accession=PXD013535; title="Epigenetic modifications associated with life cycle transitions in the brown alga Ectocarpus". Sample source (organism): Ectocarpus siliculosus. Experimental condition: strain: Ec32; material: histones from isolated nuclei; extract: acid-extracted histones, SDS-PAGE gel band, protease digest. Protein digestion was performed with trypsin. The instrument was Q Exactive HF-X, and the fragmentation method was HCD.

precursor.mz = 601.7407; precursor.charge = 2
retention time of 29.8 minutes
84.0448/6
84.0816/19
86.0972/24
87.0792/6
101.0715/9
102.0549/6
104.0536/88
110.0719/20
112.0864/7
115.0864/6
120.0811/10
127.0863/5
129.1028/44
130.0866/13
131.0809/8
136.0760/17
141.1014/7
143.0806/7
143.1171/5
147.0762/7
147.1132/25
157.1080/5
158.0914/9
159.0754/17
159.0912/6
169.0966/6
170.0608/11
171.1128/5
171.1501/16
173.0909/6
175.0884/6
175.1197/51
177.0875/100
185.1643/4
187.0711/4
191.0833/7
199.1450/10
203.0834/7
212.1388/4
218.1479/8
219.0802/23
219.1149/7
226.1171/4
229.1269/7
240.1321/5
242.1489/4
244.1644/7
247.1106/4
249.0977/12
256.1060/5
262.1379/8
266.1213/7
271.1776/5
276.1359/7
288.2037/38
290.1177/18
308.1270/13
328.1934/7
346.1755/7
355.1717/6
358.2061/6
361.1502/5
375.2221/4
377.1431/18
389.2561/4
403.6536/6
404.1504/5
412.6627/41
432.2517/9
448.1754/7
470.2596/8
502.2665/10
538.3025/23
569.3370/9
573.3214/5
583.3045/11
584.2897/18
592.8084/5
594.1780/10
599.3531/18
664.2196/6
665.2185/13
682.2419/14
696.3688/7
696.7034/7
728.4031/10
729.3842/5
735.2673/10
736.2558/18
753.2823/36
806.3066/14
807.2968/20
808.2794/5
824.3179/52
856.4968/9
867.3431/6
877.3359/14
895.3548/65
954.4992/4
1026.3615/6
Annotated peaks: 177.0875 -> y2 +SA | 308.1270 -> y3 +M | 266.1213 -> b2 +QH | 682.2419 -> b6 | 753.2823 -> b7 +A | 377.1431 -> b7++ | 824.3179 -> b8 +A | 412.6627 -> b8++ | 895.3548 -> b9 +A | 448.1754 -> b9++ | 159.0754 -> y2-H2O | 290.1177 -> y3-H2O | 361.1502 -> y4-H2O | 249.0977 -> b2-NH3 | 594.1780 -> b5-NH3 | 665.2185 -> b6-NH3 | 735.2673 -> b7-H2O | 736.2558 -> b7-NH3 | 806.3066 -> b8-H2O | 807.2968 -> b8-NH3 | 403.6536 -> b8-H2O++ | 404.1504 -> b8-NH3++ | 877.3359 -> b9-H2O | 101.0715 -> a1 | 115.0864 -> AA-CO internal | 143.0806 -> AA internal | 175.0884 -> AM-CO internal | 187.0711 -> DA internal | 191.0833 -> MS-CO internal | 203.0834 -> AM internal | 219.0802 -> MS internal | 84.0448 -> immonium Q-NH3 | 104.0536 -> immonium M | 110.0719 -> immonium H
Best hit: QHDDDAAAAMSA
Posterior probability: 0.99
Runners-up: none
Chemical formula: C46H71N15O21S
Theoretical neutral mass: 1201.4670 Da
Bond coverage: 6 of 11
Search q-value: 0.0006
Protein: Uncharacterized protein (Esi_0064_0112, D8LRE0)
Location: 160-171
Measured neutral mass: 1201.467 Da